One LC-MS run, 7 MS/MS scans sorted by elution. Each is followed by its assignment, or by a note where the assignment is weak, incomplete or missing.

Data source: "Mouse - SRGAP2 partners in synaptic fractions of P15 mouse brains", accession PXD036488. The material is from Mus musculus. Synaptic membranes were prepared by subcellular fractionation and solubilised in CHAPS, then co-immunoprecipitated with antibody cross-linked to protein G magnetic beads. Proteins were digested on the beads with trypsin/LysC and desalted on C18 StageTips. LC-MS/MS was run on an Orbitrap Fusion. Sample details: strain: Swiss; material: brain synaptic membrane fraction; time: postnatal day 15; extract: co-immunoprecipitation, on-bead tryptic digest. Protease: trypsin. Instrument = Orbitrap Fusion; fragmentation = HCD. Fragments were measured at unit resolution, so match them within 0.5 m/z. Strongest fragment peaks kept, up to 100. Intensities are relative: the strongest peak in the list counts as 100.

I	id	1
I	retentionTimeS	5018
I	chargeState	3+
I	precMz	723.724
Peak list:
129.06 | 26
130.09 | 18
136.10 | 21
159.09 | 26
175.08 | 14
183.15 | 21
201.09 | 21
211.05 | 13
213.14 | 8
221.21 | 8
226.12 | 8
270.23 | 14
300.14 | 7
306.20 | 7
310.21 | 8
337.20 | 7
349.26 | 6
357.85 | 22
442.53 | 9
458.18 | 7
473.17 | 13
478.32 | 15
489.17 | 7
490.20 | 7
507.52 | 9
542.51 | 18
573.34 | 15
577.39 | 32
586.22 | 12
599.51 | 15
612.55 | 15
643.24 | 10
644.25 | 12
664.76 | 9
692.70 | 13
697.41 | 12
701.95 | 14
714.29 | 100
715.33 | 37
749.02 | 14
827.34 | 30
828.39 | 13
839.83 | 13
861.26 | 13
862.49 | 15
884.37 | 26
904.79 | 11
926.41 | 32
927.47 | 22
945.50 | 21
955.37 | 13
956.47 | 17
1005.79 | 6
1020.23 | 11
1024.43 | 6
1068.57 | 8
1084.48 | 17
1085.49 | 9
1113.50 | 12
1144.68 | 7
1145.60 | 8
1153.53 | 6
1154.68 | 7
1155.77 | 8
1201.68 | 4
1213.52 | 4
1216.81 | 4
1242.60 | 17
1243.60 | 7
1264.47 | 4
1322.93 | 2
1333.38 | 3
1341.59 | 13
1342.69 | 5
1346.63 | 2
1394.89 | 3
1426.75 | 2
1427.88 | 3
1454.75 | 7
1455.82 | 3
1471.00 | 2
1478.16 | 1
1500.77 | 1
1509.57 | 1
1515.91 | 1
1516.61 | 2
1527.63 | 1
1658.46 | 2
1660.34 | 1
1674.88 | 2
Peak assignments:
175.08 → y1+
489.17 → y3+
714.29 → y5+
357.85 → y5++
827.34 → y6+
926.41 → y7+
1213.52 → y10+
643.24 → y11++
692.70 → y12++
884.37 → b8+
955.37 → b9+
478.32 → b9++
586.22 → b11++
1242.60 → b12+
1341.59 → b13+
1454.75 → b14+
211.05 → b2-H2O+
1153.53 → b11-H2O+
577.39 → b11-H2O++
201.09 → a2+
542.51 → b10++ or y9++
1084.48 → y9+ or b10+
159.09 → immonium W
715.33 → y5+ iso1
828.39 → y6+ iso1
927.47 → y7+ iso1
1243.60 → b12+ iso1
1342.69 → b13+ iso1
1455.82 → b14+ iso1
ID: DIGRLTEVAESAVIPQWQR at M+1, fairly high, 90%; or DIGRLTEVAESAVIPQWQ[+0.9840]R, very low, 10%
A deamidated peptide is hard to tell from a heavier isotope of the unmodified one.
Backbone bonds with an ion: 9 of 18; Measured neutral mass: 2168.150 Da (M+1 peak)

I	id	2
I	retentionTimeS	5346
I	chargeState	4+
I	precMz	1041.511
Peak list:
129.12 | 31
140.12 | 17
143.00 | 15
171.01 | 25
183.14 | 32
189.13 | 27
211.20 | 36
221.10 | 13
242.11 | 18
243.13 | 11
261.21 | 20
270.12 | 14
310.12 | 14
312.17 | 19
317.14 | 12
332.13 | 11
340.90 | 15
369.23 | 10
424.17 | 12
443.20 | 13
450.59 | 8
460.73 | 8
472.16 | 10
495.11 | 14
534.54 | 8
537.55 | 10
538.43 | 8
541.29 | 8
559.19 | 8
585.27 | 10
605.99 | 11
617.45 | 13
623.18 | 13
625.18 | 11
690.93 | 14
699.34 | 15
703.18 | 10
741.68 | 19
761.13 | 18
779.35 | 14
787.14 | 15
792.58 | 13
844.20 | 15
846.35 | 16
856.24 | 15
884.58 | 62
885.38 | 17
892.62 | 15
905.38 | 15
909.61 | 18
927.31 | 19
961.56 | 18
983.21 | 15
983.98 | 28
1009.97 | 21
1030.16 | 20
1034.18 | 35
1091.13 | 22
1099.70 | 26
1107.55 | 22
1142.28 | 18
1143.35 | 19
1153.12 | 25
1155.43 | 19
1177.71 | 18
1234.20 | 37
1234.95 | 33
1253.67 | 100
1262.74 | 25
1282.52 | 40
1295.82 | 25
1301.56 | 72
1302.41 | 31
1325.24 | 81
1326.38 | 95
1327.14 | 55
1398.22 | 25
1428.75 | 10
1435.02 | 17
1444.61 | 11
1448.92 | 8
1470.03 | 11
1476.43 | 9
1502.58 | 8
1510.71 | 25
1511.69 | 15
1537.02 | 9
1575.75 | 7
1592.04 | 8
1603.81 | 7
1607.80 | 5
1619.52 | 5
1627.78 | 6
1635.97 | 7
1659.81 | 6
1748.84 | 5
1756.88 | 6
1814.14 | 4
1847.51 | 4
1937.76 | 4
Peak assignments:
261.21 → y2+
424.17 → y3+
495.11 → y4+
623.18 → y5+
312.17 → y5++
1143.35 → y9+
983.98 → y17++
1091.13 → y19++
1155.43 → y20++
1253.67 → y33+++
189.13 → b2+
317.14 → b4+
699.34 → b13++
1510.71 → b14+
927.31 → b18++
1592.04 → b30++
1301.56 → b36+++
129.12 → y1-H2O+
171.01 → b2-H2O+
242.11 → b3-H2O+
443.20 → b6-H2O+
1511.69 → b14+ iso1
ID: STAGSGPFYLMRELPGSTELTGSTNLITHYN[+0.9840]LEQAYNK at M+1, very low, 35%; or STAGSGPFYLMRELPGSTELTGSTN[+0.9840]LITHYNLEQAYNK at M+1, very low, 35%; or STAGSGPFYLMRELPGSTELTGSTNLITHYNLEQAYNK at M+2, very low, 20%
A deamidated peptide is hard to tell from a heavier isotope of the unmodified one.
Measured neutral mass: 4162.015 Da (M+1 peak)

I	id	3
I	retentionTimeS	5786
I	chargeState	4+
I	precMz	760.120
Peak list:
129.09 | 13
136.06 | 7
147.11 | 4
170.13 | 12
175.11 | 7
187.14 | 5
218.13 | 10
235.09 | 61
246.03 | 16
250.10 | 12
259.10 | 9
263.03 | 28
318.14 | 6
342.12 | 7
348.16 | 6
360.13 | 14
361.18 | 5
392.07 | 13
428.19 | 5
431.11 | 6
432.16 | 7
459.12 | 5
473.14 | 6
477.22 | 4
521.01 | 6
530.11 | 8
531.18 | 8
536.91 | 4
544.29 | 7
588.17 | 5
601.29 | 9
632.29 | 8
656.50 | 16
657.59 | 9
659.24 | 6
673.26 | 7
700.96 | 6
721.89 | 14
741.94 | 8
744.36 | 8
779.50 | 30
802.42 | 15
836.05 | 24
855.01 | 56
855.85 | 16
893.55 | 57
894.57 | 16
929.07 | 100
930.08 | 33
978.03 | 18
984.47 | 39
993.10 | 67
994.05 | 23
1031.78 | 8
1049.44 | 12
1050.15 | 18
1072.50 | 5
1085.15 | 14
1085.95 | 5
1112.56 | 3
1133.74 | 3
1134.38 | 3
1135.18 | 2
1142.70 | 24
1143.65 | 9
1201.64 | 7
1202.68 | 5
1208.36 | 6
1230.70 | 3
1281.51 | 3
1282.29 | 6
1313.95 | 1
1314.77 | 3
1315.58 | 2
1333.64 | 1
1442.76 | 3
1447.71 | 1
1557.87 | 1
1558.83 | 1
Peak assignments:
175.11 → y1+
431.11 → y3+
544.29 → y4+
673.26 → y5+
744.36 → y6+
1072.50 → y9+
536.91 → y9++
1201.64 → y10+
601.29 → y10++
1314.77 → y11+
1442.76 → y12+
721.89 → y12++
1557.87 → y13+
779.50 → y13++
836.05 → y14++
893.55 → y15++
929.07 → y16++
993.10 → y17++
1049.44 → y18++
1085.15 → y19++
1142.70 → y20++
1208.36 → y21++
263.03 → b2+
392.07 → b3+
521.01 → b4+
1133.74 → y20-H2O++
235.09 → a2+
656.50 → y5-NH3+ or y17-H2O+++
1202.68 → y10+ iso1
1315.58 → y11+ iso1
1558.83 → y13+ iso1
ID: DFEETMDALQADIDQLEAEKAELKQR at M+1, high, 99%
Backbone bonds with an ion: 21 of 25; Measured neutral mass: 3036.451 Da (M+1 peak)

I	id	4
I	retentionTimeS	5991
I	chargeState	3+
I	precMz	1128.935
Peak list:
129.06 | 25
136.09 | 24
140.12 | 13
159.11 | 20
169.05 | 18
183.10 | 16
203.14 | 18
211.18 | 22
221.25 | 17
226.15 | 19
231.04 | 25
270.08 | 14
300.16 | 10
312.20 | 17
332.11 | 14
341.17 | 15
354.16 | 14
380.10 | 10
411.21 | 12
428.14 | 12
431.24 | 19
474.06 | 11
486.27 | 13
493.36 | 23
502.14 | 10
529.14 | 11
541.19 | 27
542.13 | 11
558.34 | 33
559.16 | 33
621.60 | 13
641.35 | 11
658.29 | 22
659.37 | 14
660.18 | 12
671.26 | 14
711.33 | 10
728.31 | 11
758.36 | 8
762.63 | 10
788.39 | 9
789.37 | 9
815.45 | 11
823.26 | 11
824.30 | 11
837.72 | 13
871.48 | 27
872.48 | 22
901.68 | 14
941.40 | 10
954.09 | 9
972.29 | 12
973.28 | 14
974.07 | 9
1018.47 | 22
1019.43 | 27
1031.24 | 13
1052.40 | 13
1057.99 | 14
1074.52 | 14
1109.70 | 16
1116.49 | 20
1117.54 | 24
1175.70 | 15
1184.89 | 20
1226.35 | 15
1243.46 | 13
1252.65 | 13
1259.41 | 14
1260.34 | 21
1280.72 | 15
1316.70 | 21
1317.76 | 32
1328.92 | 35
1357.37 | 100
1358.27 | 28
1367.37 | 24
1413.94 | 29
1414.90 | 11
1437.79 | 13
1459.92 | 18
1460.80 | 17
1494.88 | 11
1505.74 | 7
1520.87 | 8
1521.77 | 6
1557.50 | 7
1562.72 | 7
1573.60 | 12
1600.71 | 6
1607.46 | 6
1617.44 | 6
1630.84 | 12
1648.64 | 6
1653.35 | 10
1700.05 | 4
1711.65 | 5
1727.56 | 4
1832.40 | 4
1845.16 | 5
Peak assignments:
871.48 → y8+
1018.47 → y9+
1117.54 → y10+
559.16 → y10++
1316.70 → y12+
1630.84 → y15+
1052.40 → y20++
1328.92 → y26++
1357.37 → y27++
1413.94 → y28++
558.34 → b5+
671.26 → b6+
728.31 → b7+
428.14 → b4-NH3+
541.19 → b5-NH3+
1252.65 → a13+
542.13 → b5-NH3+ iso1
ID: QDSNLIGPEGGVLSSTVVSQVQAVFPEGALTKR at M+1, fairly high, 90%
Backbone bonds with an ion: 9 of 32; Measured neutral mass: 3383.783 Da (M+1 peak)

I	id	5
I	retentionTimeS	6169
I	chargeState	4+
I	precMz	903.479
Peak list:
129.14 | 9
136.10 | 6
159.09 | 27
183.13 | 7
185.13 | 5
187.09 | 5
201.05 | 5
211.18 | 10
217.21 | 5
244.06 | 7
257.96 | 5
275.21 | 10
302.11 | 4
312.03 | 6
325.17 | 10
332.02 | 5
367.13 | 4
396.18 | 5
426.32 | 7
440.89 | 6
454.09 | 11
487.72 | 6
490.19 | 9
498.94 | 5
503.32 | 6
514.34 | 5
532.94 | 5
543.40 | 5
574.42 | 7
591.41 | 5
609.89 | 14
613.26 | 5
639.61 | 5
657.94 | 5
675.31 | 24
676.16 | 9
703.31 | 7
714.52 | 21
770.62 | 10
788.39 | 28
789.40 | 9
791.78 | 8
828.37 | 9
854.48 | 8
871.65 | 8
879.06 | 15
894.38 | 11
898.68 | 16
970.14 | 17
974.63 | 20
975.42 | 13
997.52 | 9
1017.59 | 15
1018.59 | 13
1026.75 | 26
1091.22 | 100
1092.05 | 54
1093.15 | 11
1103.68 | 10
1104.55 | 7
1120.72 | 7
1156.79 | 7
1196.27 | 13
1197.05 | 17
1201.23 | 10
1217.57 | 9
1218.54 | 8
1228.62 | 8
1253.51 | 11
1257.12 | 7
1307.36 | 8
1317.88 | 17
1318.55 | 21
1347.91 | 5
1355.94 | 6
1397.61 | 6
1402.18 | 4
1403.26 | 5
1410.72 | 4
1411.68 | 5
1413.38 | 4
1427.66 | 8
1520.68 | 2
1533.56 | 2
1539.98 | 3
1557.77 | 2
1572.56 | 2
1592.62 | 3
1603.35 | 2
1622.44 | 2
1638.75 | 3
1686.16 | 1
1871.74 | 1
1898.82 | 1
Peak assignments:
275.21 → y2+
503.32 → y4+
574.42 → y5+
675.31 → y6+
788.39 → y7+
974.63 → y8+
487.72 → y8++
1103.68 → y9+
1217.57 → y10+
1427.66 → y12+
714.52 → y12++
1355.94 → y23++
136.10 → b2++
997.52 → b9+
970.14 → b17++
1026.75 → b18++
1091.22 → b19++
1196.27 → b21++
1253.51 → b22++
1317.88 → b23++
879.06 → b23+++
129.14 → y1-H2O+
1017.59 → b18-H2O++
159.09 → immonium W
676.16 → y6+ iso1
789.40 → y7+ iso1
1104.55 → y9+ iso1
1218.54 → y10+ iso1
ID: NRQLEGISVVAQEFHETLEPLNEWLTAVEKK at M+3, fairly high, 90%; or NRQLEGISVVAQEFHETLEPLN[+0.9840]EWLTAVEKK at M+2, very low, 5%
A deamidated peptide is hard to tell from a heavier isotope of the unmodified one.
Backbone bonds with an ion: 14 of 30; Measured neutral mass: 3609.887 Da (M+3 peak)

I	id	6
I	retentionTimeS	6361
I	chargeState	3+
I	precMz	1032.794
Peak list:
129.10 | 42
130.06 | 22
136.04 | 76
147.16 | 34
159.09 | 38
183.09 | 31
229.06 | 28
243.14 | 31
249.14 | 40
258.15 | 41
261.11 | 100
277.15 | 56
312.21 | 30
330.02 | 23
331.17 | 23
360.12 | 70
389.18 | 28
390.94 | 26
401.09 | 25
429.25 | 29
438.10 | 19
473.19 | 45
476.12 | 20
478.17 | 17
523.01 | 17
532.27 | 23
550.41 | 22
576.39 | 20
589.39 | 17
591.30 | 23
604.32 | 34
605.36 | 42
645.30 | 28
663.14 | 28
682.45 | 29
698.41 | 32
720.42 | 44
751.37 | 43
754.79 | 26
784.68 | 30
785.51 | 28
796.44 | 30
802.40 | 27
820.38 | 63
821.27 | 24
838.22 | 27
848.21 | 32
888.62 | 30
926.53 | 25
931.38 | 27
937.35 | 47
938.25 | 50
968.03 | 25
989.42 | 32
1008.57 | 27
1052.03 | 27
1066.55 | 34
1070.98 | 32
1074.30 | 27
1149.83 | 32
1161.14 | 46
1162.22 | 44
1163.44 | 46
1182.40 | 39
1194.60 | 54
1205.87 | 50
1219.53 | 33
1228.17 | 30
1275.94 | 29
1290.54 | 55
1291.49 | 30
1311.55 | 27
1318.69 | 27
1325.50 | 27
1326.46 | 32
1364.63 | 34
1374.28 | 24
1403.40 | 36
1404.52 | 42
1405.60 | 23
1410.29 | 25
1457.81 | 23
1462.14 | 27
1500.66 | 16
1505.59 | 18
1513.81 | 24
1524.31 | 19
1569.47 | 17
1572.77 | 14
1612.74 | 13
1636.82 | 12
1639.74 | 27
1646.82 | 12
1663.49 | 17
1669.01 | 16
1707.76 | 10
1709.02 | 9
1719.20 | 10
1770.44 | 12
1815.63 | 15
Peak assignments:
147.16 → y1+
261.11 → y2+
360.12 → y3+
473.19 → y4+
604.32 → y5+
751.37 → y6+
937.35 → y7+
1066.55 → y8+
1194.60 → y9+
1325.50 → y10+
1410.29 → y23++
277.15 → b2+
476.12 → b8++
591.30 → b10++
720.42 → b12++
784.68 → b13++
1639.74 → b14+
820.38 → b14++
129.10 → y1-H2O+
243.14 → y2-H2O+
1457.81 → y24-H2O++
1163.44 → b10-H2O+
1070.98 → b18-H2O++
249.14 → a2+
136.04 → immonium Y
159.09 → immonium W
ID: YLMDTGRNTEEEEAMMQEWFMLVNK at M+1, high, 99%
Backbone bonds with an ion: 16 of 24; Measured neutral mass: 3095.360 Da (M+1 peak)

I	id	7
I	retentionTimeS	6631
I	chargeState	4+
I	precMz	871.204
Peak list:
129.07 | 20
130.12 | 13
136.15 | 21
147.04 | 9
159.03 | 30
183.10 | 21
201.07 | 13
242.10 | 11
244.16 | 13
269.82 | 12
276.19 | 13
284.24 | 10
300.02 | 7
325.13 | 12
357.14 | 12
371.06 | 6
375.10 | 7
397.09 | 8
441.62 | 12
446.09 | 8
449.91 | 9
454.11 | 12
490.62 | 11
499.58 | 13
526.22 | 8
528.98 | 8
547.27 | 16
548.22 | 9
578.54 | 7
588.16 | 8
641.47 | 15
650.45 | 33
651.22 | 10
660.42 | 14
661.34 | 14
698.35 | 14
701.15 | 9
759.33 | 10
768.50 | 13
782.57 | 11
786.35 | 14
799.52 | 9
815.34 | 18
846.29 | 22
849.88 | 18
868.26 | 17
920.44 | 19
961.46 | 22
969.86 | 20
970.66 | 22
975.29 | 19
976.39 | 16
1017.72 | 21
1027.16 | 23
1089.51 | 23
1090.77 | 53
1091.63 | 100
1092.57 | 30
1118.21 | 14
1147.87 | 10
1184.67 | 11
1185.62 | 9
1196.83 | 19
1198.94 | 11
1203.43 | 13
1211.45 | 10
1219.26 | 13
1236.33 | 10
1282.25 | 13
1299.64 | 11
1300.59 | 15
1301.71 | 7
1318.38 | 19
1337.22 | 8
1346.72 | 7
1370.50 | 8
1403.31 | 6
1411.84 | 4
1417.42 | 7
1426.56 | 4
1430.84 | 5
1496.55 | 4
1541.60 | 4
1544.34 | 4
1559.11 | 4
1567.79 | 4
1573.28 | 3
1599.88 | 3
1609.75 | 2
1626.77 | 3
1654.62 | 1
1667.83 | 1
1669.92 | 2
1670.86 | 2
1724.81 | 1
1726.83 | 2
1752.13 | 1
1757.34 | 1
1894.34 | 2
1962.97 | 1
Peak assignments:
147.04 → y1+
276.19 → y2+
375.10 → y3+
446.09 → y4+
547.27 → y5+
660.42 → y6+
846.29 → y7+
975.29 → y8+
1089.51 → y9+
1299.64 → y11+
650.45 → y11++
136.15 → b2++
698.35 → b6+
449.91 → b8++
499.58 → b9++
786.35 → b14++
969.86 → b17++
1090.77 → b19++
129.07 → y1-H2O+
357.14 → y3-H2O+
1017.72 → b18-H2O++
1544.34 → b27-H2O++
371.06 → a3+
159.03 → immonium W
ID: NRQLEGISVVAQEFHETLEPLNEWLTAVEK at M+2, fairly high, 90%; or NRQLEGISVVAQ[+0.9840]EFHETLEPLNEWLTAVEK at M+1, very low, 10%
A deamidated peptide is hard to tell from a heavier isotope of the unmodified one.
Backbone bonds with an ion: 16 of 29; Measured neutral mass: 3480.787 Da (M+2 peak)